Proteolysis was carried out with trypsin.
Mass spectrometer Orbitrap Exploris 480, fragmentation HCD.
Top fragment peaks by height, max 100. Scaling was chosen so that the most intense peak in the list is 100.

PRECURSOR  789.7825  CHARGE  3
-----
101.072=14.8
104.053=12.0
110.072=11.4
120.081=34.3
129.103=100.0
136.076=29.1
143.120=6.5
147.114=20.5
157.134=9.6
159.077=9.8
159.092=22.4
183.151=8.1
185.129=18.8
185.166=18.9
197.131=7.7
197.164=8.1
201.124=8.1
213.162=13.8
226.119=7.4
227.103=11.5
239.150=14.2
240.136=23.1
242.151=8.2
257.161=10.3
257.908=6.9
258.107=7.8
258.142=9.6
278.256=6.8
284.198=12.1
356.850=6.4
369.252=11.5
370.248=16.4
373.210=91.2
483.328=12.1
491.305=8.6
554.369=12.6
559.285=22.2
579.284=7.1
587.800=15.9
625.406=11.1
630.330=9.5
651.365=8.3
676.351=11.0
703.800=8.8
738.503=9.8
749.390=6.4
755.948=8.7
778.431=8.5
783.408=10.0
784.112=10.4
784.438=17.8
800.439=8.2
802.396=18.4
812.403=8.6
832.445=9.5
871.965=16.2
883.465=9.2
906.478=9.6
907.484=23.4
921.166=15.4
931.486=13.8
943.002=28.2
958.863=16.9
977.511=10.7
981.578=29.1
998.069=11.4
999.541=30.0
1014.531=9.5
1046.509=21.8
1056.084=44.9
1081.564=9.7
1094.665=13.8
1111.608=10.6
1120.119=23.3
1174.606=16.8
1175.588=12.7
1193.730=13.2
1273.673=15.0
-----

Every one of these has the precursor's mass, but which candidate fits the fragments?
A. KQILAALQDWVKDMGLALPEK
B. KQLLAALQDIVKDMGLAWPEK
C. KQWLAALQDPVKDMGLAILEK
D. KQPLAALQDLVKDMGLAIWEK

Result: B, KQLLAALQDIVKDMGLAWPEK. b and y ions matched to peaks: 15 for A, 26 for B, 4 for C and 4 for D.

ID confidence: very strong, 99%
Ion assignments:
m/z 129.10: y1-18
m/z 373.21: y3
m/z 1056.08: y19^2
m/z 120.08: b2-18^2
m/z 999.54: y18^2
m/z 981.58: b9
m/z 943.00: y17^2
m/z 907.48: y16^2
m/z 1120.12: y20^2
m/z 240.14: b2-17
m/z 159.09: Imm-W
m/z 559.29: y4
m/z 1046.51: y9
m/z 147.11: y1
m/z 185.17: internal IV-28
m/z 185.13: internal LA
m/z 784.44: b14^2
m/z 1174.61: y10
m/z 370.25: b3
m/z 871.97: y15^2
m/z 587.80: y10^2
m/z 1273.67: y11
m/z 101.07: Imm-Q
m/z 239.15: b2-18
m/z 1094.67: b10
m/z 213.16: internal IV
m/z 931.49: y8
m/z 1193.73: b11
m/z 554.37: b5
m/z 483.33: b4
m/z 104.05: Imm-M
m/z 227.10: internal PE
m/z 369.25: internal LLAA
m/z 998.07: b18^2
m/z 625.41: b6
m/z 1111.61: y20-17^2
m/z 784.11: p-17^3
m/z 257.16: b2
m/z 783.41: y7-17
m/z 738.50: b7
m/z 157.13: internal LA-28
m/z 258.14: y2-18
m/z 630.33: y5
m/z 800.44: y7
m/z 242.15: internal QL
m/z 579.28: y10-17^2